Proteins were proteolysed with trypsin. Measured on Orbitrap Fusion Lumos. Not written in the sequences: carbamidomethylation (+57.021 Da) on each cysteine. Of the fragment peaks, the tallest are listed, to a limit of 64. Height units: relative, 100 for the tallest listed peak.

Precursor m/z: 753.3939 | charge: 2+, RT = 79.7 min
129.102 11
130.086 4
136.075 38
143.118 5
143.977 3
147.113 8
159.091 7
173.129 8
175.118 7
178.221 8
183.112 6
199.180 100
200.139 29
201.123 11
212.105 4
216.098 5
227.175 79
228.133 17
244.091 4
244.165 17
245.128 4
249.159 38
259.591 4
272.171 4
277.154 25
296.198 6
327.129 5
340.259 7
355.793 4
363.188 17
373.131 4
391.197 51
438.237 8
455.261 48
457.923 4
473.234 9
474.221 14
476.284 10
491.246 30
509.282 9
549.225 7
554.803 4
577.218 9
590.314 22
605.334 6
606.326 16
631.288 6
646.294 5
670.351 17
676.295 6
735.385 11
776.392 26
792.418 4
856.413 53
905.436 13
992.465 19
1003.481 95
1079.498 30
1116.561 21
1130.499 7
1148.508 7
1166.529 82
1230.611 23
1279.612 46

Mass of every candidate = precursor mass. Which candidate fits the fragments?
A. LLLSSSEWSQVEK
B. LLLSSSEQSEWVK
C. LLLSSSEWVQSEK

C, sequence LLLSSSEWVQSEK. How many b and y ions match? 10 for A, 9 for B and 12 for C.

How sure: high, 99%
Matched peaks:
ion	m/z
y1-H2O	129.102
y1-NH3	130.086
y1	147.113
immonium W	159.091
LS-CO internal	173.129
LS-H2O internal	183.112
a2	199.180
VQ-CO internal	200.139
LS internal	201.123
QS internal	216.098
b2	227.175
VQ internal	228.133
b3	340.259
y3	363.188
y4-H2O	473.234
y4-NH3	474.221
y4	491.246
y5	590.314
y6	776.392
y7	905.436
y8	992.465
y9	1079.498
y10	1166.529
y11	1279.612
Further peaks fit a co-eluting peptide: YLNIFGESQPNPK [z=2] - y2 244.165, b2 277.154, b3 391.197, y4 455.261, y6 670.351, y8 856.413, y9 1003.481, y10 1116.561, y11 1230.611